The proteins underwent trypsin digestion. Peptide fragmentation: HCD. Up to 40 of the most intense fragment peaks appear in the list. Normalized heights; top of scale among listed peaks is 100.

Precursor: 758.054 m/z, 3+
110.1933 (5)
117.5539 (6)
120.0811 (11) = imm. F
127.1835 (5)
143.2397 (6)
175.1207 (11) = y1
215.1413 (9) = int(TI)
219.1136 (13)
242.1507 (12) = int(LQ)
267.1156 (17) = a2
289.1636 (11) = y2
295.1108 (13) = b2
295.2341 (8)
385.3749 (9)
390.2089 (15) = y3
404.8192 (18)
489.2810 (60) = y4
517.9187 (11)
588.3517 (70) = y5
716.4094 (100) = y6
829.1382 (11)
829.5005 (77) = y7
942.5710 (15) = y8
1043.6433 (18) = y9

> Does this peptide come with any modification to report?
None to report.

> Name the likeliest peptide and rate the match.
* YMMNSVLENFTILQVVTNR (99%)

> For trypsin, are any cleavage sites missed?
Zero.

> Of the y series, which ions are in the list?
y1, y2, y3, y4, y5, y6, y7, y8 and y9.

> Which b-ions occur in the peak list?
b2.